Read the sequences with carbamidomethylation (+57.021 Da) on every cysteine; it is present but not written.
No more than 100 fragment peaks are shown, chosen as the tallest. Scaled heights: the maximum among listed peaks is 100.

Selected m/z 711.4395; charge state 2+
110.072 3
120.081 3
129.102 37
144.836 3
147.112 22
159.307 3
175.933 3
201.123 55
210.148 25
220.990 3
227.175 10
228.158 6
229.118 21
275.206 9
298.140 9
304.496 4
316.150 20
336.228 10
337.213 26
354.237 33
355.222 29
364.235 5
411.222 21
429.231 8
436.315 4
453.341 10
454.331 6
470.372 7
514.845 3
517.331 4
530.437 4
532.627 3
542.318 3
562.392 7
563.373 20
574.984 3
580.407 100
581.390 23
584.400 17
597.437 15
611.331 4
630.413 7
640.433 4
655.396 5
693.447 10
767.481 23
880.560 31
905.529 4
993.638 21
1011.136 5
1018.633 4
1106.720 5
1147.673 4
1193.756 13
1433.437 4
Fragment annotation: 147.112 y1 +K | 275.206 y2 +K | 517.331 y4 +LE | 630.413 y5 +L | 767.481 y6 +H | 880.560 y7 +L | 993.638 y8 +L | 1106.720 y9 +L | 1193.756 y10 +S | 229.118 b2 +DL | 316.150 b3 +S | 429.231 b4 +L | 542.318 b5 +L | 655.396 b6 +L | 905.529 b8 +HL | 1018.633 b9 +L | 1147.673 b10 +E | 129.102 y1-H2O | 298.140 b3-H2O | 411.222 b4-H2O | 201.123 a2 | 364.235 internal-LLH | 110.072 H immonium
Plausible peptides:
- DLSLLLHLLEKK (confident, 99%)
PTMs: none; Elemental formula: C66H116N16O18; Calculated monoisotopic mass: 1420.8654 Da; Matched intensity: 45%; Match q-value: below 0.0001; Source protein: phosphoserine phosphatase (serB, A0A060HHJ7); Protein positions: 202-213

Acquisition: Organism of origin: Nitrososphaera viennensis EN76. Experimental condition: strain: EN76; material: cells; treatment: copper limitation (TETA chelator); time: 13 days; extract: TRIzol protein extract. The sample was digested using trypsin. For these measurements the instrument was Q Exactive Plus. Fragment m/z values are singly charged equivalents where a charge could be assigned, and as recorded otherwise.